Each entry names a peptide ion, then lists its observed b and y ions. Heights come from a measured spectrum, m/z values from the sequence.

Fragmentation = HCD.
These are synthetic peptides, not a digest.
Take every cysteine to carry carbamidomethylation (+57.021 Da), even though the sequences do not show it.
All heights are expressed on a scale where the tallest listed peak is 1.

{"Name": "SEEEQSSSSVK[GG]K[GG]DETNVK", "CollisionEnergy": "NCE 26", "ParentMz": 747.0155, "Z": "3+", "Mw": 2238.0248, "ms2": [[217.082,0.420,"b2"],[346.124,0.230,"b3"],[474.243,0.040,"y7(2+)"],[475.167,0.120,"b4"],[595.312,0.140,"y8(2+)"],[603.226,0.090,"b5"],[644.846,0.050,"y9(2+)"],[688.362,0.090,"y10(2+)"],[705.341,0.070,"y6"],[731.878,0.130,"y11(2+)"],[775.394,0.330,"y12(2+)"],[818.910,0.650,"y13(2+)"],[882.940,0.440,"y14(2+)"],[947.479,0.570,"y7"],[1011.982,1.000,"y16(2+)"]]}

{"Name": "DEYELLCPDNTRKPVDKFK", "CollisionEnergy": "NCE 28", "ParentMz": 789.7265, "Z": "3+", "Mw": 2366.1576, "ms2": [[147.113,0.030,"y1"],[245.077,0.580,"b2"],[294.181,0.060,"y2"],[408.140,0.270,"b3"],[422.276,0.130,"y3"],[537.183,0.340,"b4"],[537.303,0.030,"y4"],[616.859,0.080,"y10(2+)"],[650.267,0.160,"b5"],[674.373,0.020,"y11(2+)"],[722.899,0.610,"y12(2+)"],[733.424,0.040,"y6"],[763.351,0.060,"b6"],[802.914,1.000,"y13(2+)"],[859.456,0.920,"y14(2+)"],[861.519,0.020,"y7"],[915.998,0.690,"y15(2+)"],[923.382,0.010,"b7"],[980.520,0.420,"y16(2+)"],[1062.051,0.230,"y17(2+)"],[1444.791,0.020,"y12"]]}

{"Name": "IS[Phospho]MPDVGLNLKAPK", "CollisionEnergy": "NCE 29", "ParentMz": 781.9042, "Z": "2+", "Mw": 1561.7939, "ms2": [[147.113,0.060,"y1"],[244.166,0.380,"y2"],[315.203,0.200,"y3"],[443.298,0.070,"y4"],[470.303,0.090,"y9(2+)"],[576.343,1.000,"y11(2+)"],[641.863,0.180,"y12(2+)"],[670.425,0.070,"y6"],[725.362,0.070,"y13(2+)"],[783.509,0.060,"y7"],[840.530,0.520,"y8"],[939.599,0.230,"y9"],[1054.625,0.110,"y10"],[1151.678,0.840,"y11"]]}

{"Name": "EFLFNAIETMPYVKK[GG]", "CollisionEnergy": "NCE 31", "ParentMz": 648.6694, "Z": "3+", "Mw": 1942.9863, "ms2": [[261.156,0.070,"y1"],[277.118,0.090,"b2"],[374.721,0.350,"y5(2+)"],[389.251,0.180,"y2"],[390.202,0.030,"b3"],[440.241,0.030,"y6(2+)"],[488.319,0.110,"y3"],[651.382,0.080,"y4"],[722.351,0.100,"b6"],[748.435,1.000,"y5"],[777.903,0.020,"y12(2+)"],[835.435,0.050,"b7"],[879.476,0.080,"y6"],[964.477,0.040,"b8"],[980.523,0.080,"y7"],[1065.525,0.040,"b9"],[1109.566,0.100,"y8"],[1222.650,0.010,"y9"]]}

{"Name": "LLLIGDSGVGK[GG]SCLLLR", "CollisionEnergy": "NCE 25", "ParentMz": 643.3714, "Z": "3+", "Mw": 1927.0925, "ms2": [[175.119,0.040,"y1"],[227.175,0.640,"b2"],[288.203,0.040,"y2"],[340.259,0.290,"b3"],[401.287,0.040,"y3"],[453.344,0.050,"b4"],[502.289,0.020,"y7(2+)"],[514.371,0.020,"y4"],[530.800,0.060,"y8(2+)"],[580.334,0.010,"y9(2+)"],[608.845,0.030,"y10(2+)"],[652.361,0.100,"y11(2+)"],[674.402,0.040,"y5"],[709.875,0.070,"y12(2+)"],[738.385,0.830,"y13(2+)"],[761.434,0.120,"y6"],[794.927,0.690,"y14(2+)"],[851.469,1.000,"y15(2+)"],[908.011,0.090,"y16(2+)"],[1003.572,0.020,"y7"],[1060.593,0.100,"y8"],[1216.683,0.010,"y10"],[1303.715,0.010,"y11"],[1475.763,0.010,"y13"]]}

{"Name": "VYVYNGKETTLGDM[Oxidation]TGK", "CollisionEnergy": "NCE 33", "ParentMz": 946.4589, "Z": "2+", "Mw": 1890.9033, "ms2": [[147.113,0.030,"y1"],[204.134,0.140,"y2"],[263.139,1.000,"b2"],[305.182,0.150,"y3"],[362.207,0.370,"b3"],[452.217,0.150,"y4"],[525.271,0.020,"b4"],[567.244,0.020,"y5"],[624.266,0.260,"y6"],[627.306,0.060,"y12(2+)"],[684.327,0.070,"y13(2+)"],[737.350,0.150,"y7"],[765.859,0.220,"y14(2+)"],[815.393,0.230,"y15(2+)"],[838.398,0.140,"y8"],[873.406,0.030,"b16(2+)"],[896.925,0.090,"y16(2+)"],[939.445,0.200,"y9"],[953.473,0.040,"b8"],[1068.488,0.210,"y10"],[1196.583,0.060,"y11"],[1253.604,0.160,"y12"],[1367.647,0.090,"y13"],[1530.710,0.080,"y14"]]}

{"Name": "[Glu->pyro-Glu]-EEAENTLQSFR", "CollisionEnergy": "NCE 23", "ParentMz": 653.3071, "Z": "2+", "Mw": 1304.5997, "ms2": [[175.119,0.190,"y1"],[241.082,0.050,"b2"],[312.119,0.310,"b3"],[322.187,0.230,"y2"],[409.219,0.960,"y3"],[433.230,0.050,"y7(2+)"],[441.162,0.200,"b4"],[497.751,0.110,"y8(2+)"],[533.270,0.130,"y9(2+)"],[537.278,1.000,"y4"],[555.205,0.130,"b5"],[650.362,0.650,"y5"],[656.252,0.700,"b6"],[751.410,0.350,"y6"],[769.336,0.080,"b7"],[865.453,0.660,"y7"],[984.427,0.040,"b9"],[994.495,0.070,"y8"]]}

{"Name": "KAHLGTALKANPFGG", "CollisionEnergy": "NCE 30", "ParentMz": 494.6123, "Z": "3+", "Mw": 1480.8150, "ms2": [[133.061,0.540,"y2"],[254.156,0.095,"b5(2+)"],[280.129,0.079,"y3"],[304.679,0.143,"b6(2+)"],[337.198,0.143,"b3"],[340.198,0.238,"b7(2+)"],[377.182,0.127,"y4"],[396.740,0.111,"b8(2+)"],[437.743,0.064,"y9(2+)"],[450.282,0.095,"b4"],[496.306,0.064,"b10(2+)"],[507.304,0.064,"b5"],[553.327,1.000,"b11(2+)"],[573.319,0.095,"y12(2+)"],[601.854,0.333,"b12(2+)"],[608.352,0.095,"b6"],[675.388,0.286,"b13(2+)"],[679.389,0.175,"b7"],[792.473,0.159,"b8"],[803.441,0.159,"y8"],[874.478,0.095,"y9"]]}

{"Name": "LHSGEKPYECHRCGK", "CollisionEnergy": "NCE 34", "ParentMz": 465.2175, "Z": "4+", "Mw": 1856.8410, "ms2": [[147.113,0.230,"y1"],[251.150,0.540,"b2"],[364.165,0.200,"y3"],[402.843,0.260,"y9(3+)"],[409.181,0.240,"y6(2+)"],[473.703,0.300,"y7(2+)"],[520.266,0.210,"y4"],[524.246,0.180,"b5"],[536.573,0.480,"y13(3+)"],[555.234,0.570,"y8(2+)"],[582.260,0.130,"y14(3+)"],[603.761,1.000,"y9(2+)"],[657.325,0.190,"y5"]]}

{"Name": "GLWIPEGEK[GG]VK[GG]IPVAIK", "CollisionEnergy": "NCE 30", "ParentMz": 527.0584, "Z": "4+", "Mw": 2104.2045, "ms2": [[147.113,0.120,"y1"],[171.113,0.220,"b2"],[260.197,0.080,"y2"],[264.181,0.170,"y5(2+)"],[331.234,0.160,"y3"],[357.192,0.290,"b3"],[430.302,0.040,"y4"],[441.792,0.040,"y7(2+)"],[470.276,0.060,"b4"],[491.326,0.030,"y8(2+)"],[527.355,0.910,"y5"],[545.986,0.390,"y13(3+)"],[567.329,0.020,"b5"],[583.680,0.050,"y14(3+)"],[612.395,0.050,"y9(2+)"],[640.439,0.120,"y6"],[676.917,0.030,"y10(2+)"],[705.427,0.120,"y11(2+)"],[769.949,0.040,"y12(2+)"],[818.475,1.000,"y13(2+)"],[875.017,0.020,"y14(2+)"],[882.577,0.070,"y7"],[981.646,0.030,"y8"]]}